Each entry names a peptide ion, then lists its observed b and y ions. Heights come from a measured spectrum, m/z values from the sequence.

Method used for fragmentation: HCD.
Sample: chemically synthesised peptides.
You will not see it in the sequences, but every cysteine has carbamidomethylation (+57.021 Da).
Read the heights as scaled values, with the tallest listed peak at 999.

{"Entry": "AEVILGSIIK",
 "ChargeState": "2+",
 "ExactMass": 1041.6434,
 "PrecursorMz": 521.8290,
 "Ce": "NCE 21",
 "mz": [147.113,201.087,260.197,300.155,372.255,373.281,413.239,421.789,460.313,486.310,517.334,526.324,583.345,630.419,743.503,783.461,842.571,896.545,971.614],
 "intensity": [100,999,40,759,20,20,430,330,70,30,869,270,30,909,899,30,889,40,10],
 "ann": ["y1","b2","y2","b3","y7++","y3","b4","y8++","y4","y9++","y5","b5","b6","y6","y7","b8","y8","b9","y9"]}

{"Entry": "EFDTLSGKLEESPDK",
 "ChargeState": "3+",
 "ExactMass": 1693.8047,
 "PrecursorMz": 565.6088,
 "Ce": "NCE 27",
 "mz": [147.113,262.140,277.118,359.193,446.225,473.248,501.759,545.275,575.267,601.817,652.341,704.310,709.854,783.388,817.394,945.489,1002.510,1089.542],
 "intensity": [30,10,30,60,90,30,200,999,90,519,280,120,500,50,130,20,20,40],
 "ann": ["y1","y2","b2","y3","y4","y8++","y9++","y10++","y5","y11++","y12++","y6","y13++","y14++","y7","y8","y9","y10"]}

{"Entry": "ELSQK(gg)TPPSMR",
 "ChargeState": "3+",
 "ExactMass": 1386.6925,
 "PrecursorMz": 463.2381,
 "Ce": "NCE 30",
 "mz": [175.119,243.134,245.626,294.152,306.159,393.191,401.209,490.244,573.290,587.297,688.345,700.362,801.410,930.483],
 "intensity": [60,50,50,320,10,70,10,739,10,999,100,20,20,20],
 "ann": ["y1","b2","y4++","y5++","y2","y3","b6++","y4","y9++","y5","y6","b5","b6","y7"]}

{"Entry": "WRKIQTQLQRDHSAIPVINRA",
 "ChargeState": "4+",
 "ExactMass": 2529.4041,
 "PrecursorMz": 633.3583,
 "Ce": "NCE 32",
 "mz": [335.206,360.199,391.748,407.240,473.283,485.272,530.959,559.969,572.352,583.648,621.343,669.404,727.405,782.488,795.447,795.934,839.450,859.476,874.969,931.511],
 "intensity": [390,30,30,10,230,40,130,350,120,440,100,999,120,40,30,80,40,20,330,230],
 "ann": ["y6++","y3","y7++","b6++","y4","b11+++","b12+++","b13+++","y5","b14+++","b15+++","y6","b11++","y7","y14++","b12++","b13++","y15++","b14++","b15++"]}

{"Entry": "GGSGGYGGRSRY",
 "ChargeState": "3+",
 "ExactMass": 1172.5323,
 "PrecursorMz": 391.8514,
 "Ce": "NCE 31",
 "mz": [115.050,182.081,202.082,319.672,348.183,425.214,429.714,458.225,486.736,530.252,558.763],
 "intensity": [110,30,50,10,230,50,240,629,999,380,20],
 "ann": ["b2","y1","b3","y5++","y6++","y3","y7++","y8++","y9++","y10++","y11++"]}

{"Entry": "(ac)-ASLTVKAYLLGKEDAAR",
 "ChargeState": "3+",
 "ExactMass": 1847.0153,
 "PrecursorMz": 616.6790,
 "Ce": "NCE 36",
 "mz": [175.119,201.087,246.156,314.171,317.193,345.182,373.693,415.219,430.235,432.220,486.777,514.287,561.263,568.309,603.828,667.875,689.358,708.909,713.419,717.409,746.379,767.933,824.475,859.463,867.991,876.483,972.547,989.567,1135.611,1206.648,1334.743],
 "intensity": [200,170,30,130,350,70,170,140,130,250,40,50,539,90,140,370,160,20,220,120,999,230,50,500,50,170,200,40,190,190,50],
 "ann": ["y1","b2","y2","b3","y3","y6++","y7++","b4","y8++","y4","y9++","b5","y5","y10++","y11++","y12++","y6","b13++","b7","y13++","y7","y14++","y15++","y8","y16++","b8","y9","b9","y10","y11","y12"]}

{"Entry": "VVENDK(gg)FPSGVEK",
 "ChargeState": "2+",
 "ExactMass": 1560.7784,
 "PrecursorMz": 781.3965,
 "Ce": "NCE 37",
 "mz": [147.113,199.144,276.155,328.187,375.224,432.245,442.230,519.277,557.257,560.785,616.330,763.398,1005.536,1120.563,1234.606,1363.649],
 "intensity": [100,220,140,30,40,120,40,120,10,20,999,410,80,70,60,40],
 "ann": ["y1","b2","y2","b3","y3","y4","b4","y5","b5","y9++","y6","y7","y8","y9","y10","y11"]}

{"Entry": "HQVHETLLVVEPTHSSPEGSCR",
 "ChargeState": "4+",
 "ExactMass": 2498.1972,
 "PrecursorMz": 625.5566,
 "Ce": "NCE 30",
 "mz": [175.119,251.630,266.125,316.151,353.153,365.193,366.675,423.217,479.203,479.759,502.252,508.714,529.293,559.238,578.827,607.765,631.295,643.349,672.286,705.298,721.820,732.342,771.354,792.331,827.896,845.426,879.362,884.438,934.962,958.510,1016.421,1057.579,1117.469,1214.522],
 "intensity": [30,200,40,270,80,90,989,999,190,689,160,320,340,80,30,969,80,40,260,380,709,160,669,320,460,270,480,120,80,230,100,80,30,200],
 "ann": ["y1","b4++","b2","b5++","y6++","b3","b6++","b7++","y4","b8++","b4","y9++","b9++","y10++","b10++","y11++","b5","b11++","y12++","y6","y13++","b6","y14++","y7","y15++","b7","y8","y16++","y17++","b8","y9","b9","y10","y11"]}

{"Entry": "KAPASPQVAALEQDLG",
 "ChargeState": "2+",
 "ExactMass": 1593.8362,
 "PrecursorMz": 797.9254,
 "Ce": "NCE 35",
 "mz": [189.123,200.139,297.192,304.150,368.229,390.224,425.743,432.209,455.261,461.261,517.803,561.251,582.325,646.354,680.373,703.867,779.441,850.478,921.515,1034.599,1140.589,1163.642,1291.700,1406.727],
 "intensity": [320,240,70,50,150,380,619,150,420,589,110,30,100,20,260,80,509,500,999,559,30,310,30,90],
 "ann": ["y2","b2","b3","y3","b4","b8++","b9++","y4","b5","b10++","b11++","y5","b12++","b13++","b7","b14++","b8","b9","b10","b11","y11","b12","b13","b14"]}